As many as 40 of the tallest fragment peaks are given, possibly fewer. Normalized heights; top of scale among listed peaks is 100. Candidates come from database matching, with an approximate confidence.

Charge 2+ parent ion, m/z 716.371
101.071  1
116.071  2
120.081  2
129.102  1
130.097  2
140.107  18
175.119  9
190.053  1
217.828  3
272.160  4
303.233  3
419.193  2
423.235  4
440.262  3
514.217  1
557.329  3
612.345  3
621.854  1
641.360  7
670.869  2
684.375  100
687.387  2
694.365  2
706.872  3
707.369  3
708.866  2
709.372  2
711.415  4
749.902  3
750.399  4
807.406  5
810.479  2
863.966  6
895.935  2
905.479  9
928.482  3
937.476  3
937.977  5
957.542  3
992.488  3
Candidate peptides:
- [+42.0106]-M[+15.9949]ERFVVTAPPAR (near certain, 99%)
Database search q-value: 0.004
Measured neutral mass: 1430.727 Da
Peak annotations: 684.375 is prec-CH4SO²⁺, 175.119 is y(1), 423.235 is y(4)-NH3, 711.415 is y(7), 957.542 is y(9), 612.345 is y(6), 707.369 is prec-H2O²⁺, 557.329 is y(10)²⁺, 928.482 is b(8)-CH4SO, 992.488 is b(8), 440.262 is y(4), 810.479 is y(8), 120.081 is immonium F, 190.053 is b(1), 621.854 is y(11)²⁺

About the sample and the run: Sample organism: Homo sapiens. Recorded for this sample: strain: U2OS; material: cells (histone gel bands from total extract). Digestion enzyme: trypsin. Fragmentation by HCD; spectra measured on Q Exactive HF.